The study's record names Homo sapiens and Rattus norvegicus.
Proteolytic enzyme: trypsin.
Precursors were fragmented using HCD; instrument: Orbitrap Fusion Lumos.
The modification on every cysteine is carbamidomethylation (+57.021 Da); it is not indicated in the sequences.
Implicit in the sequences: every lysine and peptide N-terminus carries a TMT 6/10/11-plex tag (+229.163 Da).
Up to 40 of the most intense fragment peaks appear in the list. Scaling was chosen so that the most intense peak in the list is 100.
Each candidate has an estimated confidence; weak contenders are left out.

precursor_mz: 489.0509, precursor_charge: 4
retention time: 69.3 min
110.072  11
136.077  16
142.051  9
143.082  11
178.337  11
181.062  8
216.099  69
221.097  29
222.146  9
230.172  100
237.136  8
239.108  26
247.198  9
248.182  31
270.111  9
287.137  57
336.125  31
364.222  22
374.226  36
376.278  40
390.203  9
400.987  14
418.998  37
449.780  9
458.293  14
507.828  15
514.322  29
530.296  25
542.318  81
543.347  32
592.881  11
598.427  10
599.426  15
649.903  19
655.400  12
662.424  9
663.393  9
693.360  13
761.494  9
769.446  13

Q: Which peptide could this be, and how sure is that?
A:
#1 GSPAINVAVHVFRK (99%)

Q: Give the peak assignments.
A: 110.072 [imm. H], 230.172 [intact tag], 374.226 [b2], 376.278 [y1], 449.780 [y5-NH3^2+], 458.293 [y5^2+], 507.828 [y6^2+], 514.322 [a4], 542.318 [b4], 543.347 [y7^2+], 592.881 [y8^2+], 649.903 [y9^2+], 655.400 [b5], 662.424 [y3-NH3], 761.494 [y4-NH3], 769.446 [b6]

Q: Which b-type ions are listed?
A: b2, b4, b5 and b6.

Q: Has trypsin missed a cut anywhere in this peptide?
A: Yes, 1: after R13.